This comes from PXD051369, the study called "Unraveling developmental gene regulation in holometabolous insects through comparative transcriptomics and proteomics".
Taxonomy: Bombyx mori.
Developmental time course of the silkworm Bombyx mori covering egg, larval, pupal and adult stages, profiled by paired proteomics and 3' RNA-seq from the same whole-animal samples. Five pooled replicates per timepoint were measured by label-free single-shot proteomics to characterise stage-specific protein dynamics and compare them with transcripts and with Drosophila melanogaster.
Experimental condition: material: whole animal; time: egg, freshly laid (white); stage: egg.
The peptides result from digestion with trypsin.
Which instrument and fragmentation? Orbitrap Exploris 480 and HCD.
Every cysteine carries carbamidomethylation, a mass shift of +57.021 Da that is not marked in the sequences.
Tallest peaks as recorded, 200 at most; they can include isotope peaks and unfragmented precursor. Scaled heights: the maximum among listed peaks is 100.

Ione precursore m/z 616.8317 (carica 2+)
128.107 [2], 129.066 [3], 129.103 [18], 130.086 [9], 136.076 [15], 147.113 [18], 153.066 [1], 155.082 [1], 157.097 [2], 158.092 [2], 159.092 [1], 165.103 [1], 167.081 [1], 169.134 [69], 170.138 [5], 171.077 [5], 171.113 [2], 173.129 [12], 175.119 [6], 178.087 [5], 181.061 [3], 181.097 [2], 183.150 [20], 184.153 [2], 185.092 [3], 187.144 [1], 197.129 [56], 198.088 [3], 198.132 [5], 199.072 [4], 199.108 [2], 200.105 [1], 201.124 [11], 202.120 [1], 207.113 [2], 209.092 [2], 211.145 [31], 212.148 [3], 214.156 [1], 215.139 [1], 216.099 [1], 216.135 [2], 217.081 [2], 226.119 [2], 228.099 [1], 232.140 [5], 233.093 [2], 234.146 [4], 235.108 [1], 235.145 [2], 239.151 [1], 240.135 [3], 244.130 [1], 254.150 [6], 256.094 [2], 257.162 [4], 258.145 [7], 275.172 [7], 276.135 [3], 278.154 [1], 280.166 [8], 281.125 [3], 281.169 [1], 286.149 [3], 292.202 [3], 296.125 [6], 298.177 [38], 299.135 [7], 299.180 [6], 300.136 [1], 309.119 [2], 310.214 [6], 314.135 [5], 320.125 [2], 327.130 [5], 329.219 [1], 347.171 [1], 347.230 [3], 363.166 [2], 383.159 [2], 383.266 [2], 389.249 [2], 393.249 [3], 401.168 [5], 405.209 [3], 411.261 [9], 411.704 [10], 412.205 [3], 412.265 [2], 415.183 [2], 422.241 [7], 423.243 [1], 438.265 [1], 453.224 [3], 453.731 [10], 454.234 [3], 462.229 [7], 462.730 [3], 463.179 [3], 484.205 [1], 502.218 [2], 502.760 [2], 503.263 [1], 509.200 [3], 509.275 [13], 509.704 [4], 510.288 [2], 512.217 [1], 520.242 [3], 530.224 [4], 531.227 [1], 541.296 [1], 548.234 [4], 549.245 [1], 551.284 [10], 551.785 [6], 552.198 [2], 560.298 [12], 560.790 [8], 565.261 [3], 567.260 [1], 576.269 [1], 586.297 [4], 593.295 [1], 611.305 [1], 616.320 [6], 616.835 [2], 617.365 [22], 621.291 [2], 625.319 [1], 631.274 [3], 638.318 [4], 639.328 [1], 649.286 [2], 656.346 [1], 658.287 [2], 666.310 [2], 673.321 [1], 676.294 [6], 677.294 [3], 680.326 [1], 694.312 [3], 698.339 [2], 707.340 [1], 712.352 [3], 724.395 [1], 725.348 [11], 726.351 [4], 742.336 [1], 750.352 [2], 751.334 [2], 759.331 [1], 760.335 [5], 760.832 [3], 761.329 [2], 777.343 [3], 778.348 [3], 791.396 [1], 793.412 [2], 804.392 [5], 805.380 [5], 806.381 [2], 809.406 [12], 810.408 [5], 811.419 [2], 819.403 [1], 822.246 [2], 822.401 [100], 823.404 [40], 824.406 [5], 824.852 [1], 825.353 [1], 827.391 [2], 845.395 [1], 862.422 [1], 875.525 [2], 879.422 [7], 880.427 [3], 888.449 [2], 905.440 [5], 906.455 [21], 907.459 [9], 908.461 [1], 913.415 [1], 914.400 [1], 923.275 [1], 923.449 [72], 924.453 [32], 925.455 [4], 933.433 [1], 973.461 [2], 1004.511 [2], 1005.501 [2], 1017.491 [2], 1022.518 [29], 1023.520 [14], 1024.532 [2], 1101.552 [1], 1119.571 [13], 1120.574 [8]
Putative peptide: IPVTPSESFQK
Confidence: 99%
Modified residues: none
Theoretical neutral mass: 1231.6449 Da
Error: +3.2 ppm
Explained intensity: 70%
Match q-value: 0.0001
Species: Bombyx mori
Observed mass: 1231.649 Da
Fragment ions:
129.103: y(1)-H2O
130.086: y(1)-NH3
147.113: y(1)
157.097: internal PS-CO
167.081: internal PS-H2O
169.134: internal PV-CO
170.138: internal PV-CO M+1
171.113: internal TP-CO
173.129: internal VT-CO
181.097: internal TP-H2O
183.150: a(2)
184.153: a(2) M+1
185.092: internal PS
197.129: internal PV
198.132: internal PV M+1
199.072: internal SE-H2O
199.108: internal TP
201.124: internal VT
207.113: internal SF-CO
211.145: b(2)
212.148: b(2) M+1
217.081: internal SE
235.108: internal SF
257.162: y(2)-H2O
258.145: y(2)-NH3
275.172: y(2)
276.135: internal FQ
280.166: internal PVT-H2O
281.169: internal PVT-H2O M+1
292.202: b(3)-H2O
296.125: internal PSE-H2O
298.177: internal PVT
299.180: internal PVT M+1
310.214: b(3)
314.135: internal PSE
363.166: internal SFQ
383.266: a(4)
393.249: b(4)-H2O
401.168: internal PSES
411.261: b(4)
411.704: y(7)^2+
412.205: y(7)^2+ M+1
412.265: b(4) M+1
415.183: internal TPSE
422.241: y(3)
423.243: y(3) M+1
453.224: y(8)-H2O^2+
462.229: y(8)^2+
462.730: y(8)^2+ M+1
502.760: y(9)-H2O^2+
503.263: y(9)-H2O^2+ M+1
509.275: y(4)
548.234: internal PSESF
551.284: y(10)-H2O^2+
551.785: y(10)-H2O^2+ M+1
611.305: internal PVTPSE
616.835: prec^2+
621.291: y(5)-NH3
638.318: y(5)
676.294: internal PSESFQ
677.294: internal PSESFQ M+1
707.340: y(6)-H2O
724.395: b(7)
725.348: y(6)
726.351: y(6) M+1
793.412: b(8)-H2O
804.392: y(7)-H2O
805.380: y(7)-NH3
806.381: y(7)-NH3 M+1
822.401: y(7)
823.404: y(7) M+1
824.406: y(7) M+2
905.440: y(8)-H2O
923.449: y(8)
924.453: y(8) M+1
925.455: y(8) M+2
1004.511: y(9)-H2O
1022.518: y(9)
1023.520: y(9) M+1
1024.532: y(9) M+2
1101.552: y(10)-H2O
1119.571: y(10)
1120.574: y(10) M+1